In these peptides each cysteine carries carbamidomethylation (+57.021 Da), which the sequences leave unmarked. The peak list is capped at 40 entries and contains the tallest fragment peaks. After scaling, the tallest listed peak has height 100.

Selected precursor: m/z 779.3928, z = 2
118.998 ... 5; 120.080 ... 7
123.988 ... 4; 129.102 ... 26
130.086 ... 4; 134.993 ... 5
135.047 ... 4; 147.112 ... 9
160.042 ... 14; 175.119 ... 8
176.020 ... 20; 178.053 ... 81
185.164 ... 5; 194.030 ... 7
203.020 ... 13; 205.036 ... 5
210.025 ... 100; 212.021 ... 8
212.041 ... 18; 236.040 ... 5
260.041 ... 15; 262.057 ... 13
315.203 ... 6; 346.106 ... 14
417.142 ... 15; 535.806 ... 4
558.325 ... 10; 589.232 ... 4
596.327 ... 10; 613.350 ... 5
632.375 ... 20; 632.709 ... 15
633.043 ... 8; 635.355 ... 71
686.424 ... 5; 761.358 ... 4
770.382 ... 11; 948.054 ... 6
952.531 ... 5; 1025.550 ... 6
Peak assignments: y1 at 175.12, y5 at 613.35, y10++ at 535.81, y13++ at 635.36, b3 at 346.11, b4 at 417.14, b6 at 589.23, y5-NH3 at 596.33, y9-NH3 at 952.53, precursor-H2O++ at 770.38
ID: [Acetyl]-MDGAATGSVIPANRR [confident, 99%]
Elemental formula: C63H108N22O22S; Precursor error: -1.2 ppm; Matched intensity: 25%; Cleavages seen: 7 of 14; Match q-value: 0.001; Observed mass: 1556.771 Da; Order not fixed by the main ion series: M1-D2, G7-I10, P11-R14

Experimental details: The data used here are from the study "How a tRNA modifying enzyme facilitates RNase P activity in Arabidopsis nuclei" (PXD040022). Sample origin: Nicotiana benthamiana. Transient expression in N. benthamiana leaves; anti-HA and/or anti-FLAG immunoprecipitation; eluted proteins trypsin digested; nanoLC-ESI-MS/MS on Q Exactive Plus. The peptides result from digestion with trypsin.